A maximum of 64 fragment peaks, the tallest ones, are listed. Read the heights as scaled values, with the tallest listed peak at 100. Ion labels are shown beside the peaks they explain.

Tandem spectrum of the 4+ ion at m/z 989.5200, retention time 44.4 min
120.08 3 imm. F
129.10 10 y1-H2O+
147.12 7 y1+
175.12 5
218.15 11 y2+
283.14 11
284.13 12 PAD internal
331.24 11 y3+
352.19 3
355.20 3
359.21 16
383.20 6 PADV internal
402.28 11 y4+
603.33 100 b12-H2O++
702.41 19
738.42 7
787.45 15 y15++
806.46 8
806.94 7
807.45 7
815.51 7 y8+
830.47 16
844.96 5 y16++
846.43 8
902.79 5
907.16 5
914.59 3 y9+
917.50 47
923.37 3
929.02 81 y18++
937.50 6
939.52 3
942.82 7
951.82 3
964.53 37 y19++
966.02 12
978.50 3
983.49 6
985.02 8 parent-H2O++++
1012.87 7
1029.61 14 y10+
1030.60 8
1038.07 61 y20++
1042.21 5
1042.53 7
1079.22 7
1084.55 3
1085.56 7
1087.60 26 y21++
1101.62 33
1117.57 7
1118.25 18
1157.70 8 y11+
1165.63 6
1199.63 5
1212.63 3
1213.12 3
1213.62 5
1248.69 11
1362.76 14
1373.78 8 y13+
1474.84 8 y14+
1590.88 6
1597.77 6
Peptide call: [+42.0106]-LPNSGGEAQAKKLGNNC[+57.0215]VFAPADVTSEKDVQTALALAK (0.90)
Modified residues: acetylation on the N-terminus and carbamidomethylation on C17 | Chemical formula: C170H280N48O58S | Matched intensity: 55% | Protein match: 3-hydroxyacyl-CoA dehydrogenase type-2 (HSD17B10, Q99714) | Residues: 42-79 | Species: Homo sapiens | Residues whose order the peaks leave open: L1-C17, P21-A22, S26-E27, Q31-L34

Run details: The sample was obtained from Homo sapiens. Fragmentation method: HCD.